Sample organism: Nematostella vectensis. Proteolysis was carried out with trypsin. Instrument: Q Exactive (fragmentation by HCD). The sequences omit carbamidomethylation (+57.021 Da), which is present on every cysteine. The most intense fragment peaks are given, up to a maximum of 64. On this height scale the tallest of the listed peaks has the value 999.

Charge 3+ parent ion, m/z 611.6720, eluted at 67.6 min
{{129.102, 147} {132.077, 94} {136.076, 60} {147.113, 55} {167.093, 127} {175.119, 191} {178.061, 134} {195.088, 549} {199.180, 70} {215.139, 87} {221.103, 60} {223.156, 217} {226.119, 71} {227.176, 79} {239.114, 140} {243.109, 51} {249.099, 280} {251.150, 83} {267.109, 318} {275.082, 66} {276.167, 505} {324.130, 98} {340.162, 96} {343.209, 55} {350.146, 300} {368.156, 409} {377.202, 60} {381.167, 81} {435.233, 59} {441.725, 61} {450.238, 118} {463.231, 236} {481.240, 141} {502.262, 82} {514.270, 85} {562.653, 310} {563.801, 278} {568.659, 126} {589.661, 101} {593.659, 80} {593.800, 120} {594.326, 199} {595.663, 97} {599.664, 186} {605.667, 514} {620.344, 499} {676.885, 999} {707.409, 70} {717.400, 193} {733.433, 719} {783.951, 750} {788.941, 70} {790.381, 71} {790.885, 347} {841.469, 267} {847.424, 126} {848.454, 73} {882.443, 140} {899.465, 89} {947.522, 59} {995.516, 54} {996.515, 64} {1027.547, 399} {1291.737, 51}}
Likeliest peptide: [Acetyl]-SHTILLVQPGSRPETR [99%]
Modifications: acetylation on the N-terminus
Chemical formula: C79H133N25O25
Explained intensity: 62%
Bonds covered: 11 of 15
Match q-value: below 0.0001
Protein match: Enhancer of rudimentary homolog (NEMVEDRAFT_v1g183841, A7RZR0)
Residues the ladder does not order: P9-R12, P13-E14
Fragment annotation: y1 = 175.12, internal IL-28 = 199.18, internal TI = 215.14, internal QP = 226.12, internal IL = 227.18, a2 = 239.11, b2-18 = 249.10, b2 = 267.11, y2 = 276.17, a3 = 340.16, b3-18 = 350.15, b3 = 368.16, y8-17(2+) = 441.73, y8(2+) = 450.24, b4-18 = 463.23, b4 = 481.24, y4 = 502.26, y9(2+) = 514.27, y10(2+) = 563.80, y15(3+) = 568.66, b5 = 594.33, precursor-18(3+) = 605.67, y11(2+) = 620.34, y12(2+) = 676.89, b6 = 707.41, y13(2+) = 733.43, y14(2+) = 783.95, y8-17 = 882.44, y8 = 899.47